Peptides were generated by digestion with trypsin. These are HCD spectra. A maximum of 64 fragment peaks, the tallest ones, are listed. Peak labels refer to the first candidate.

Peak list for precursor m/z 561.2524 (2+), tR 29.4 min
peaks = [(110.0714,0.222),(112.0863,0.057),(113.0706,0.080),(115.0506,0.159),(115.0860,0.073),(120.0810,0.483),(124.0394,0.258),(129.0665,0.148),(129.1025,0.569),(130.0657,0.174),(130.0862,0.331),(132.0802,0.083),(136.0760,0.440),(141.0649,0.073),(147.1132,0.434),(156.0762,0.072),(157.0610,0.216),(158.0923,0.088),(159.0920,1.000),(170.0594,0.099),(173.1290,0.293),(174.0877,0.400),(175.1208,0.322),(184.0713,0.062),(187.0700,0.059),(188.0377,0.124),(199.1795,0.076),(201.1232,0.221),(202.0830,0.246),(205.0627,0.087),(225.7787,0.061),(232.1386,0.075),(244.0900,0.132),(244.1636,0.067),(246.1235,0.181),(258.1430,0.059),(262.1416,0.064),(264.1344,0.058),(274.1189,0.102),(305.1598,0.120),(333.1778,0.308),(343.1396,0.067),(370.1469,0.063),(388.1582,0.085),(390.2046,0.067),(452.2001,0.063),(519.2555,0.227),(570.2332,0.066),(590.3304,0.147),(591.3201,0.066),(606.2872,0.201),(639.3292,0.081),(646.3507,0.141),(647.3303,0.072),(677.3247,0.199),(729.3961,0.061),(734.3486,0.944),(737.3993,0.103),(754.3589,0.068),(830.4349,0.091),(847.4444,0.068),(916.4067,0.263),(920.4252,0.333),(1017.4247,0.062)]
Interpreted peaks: 147.1132 -> y_1, 333.1778 -> y_3, 519.2555 -> y_4, 606.2872 -> y_5, 677.3247 -> y_6, 734.3486 -> y_7, 920.4252 -> y_8, 202.0830 -> b_2, 388.1582 -> b_3, 129.1025 -> y_1-H2O, 130.0862 -> y_1-NH3, 258.1430 -> y_2-H2O, 452.2001 -> y_8-NH3^2+, 184.0713 -> b_2-H2O, 370.1469 -> b_3-H2O, 174.0877 -> a_2, 129.0665 -> int GA, 187.0700 -> int GE, 246.1235 -> int SW-CO, 274.1189 -> int SW, 159.0920 -> imm W
Sequence: NSWGASWGEK
Certainty: 0.99
Modified residues: none
Elemental formula: C50H68N14O16
Mass error: -3.1 ppm
Intensity explained: 51%
Cleavages seen: 7 of 9
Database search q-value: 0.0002
Observed mass: 1120.490 Da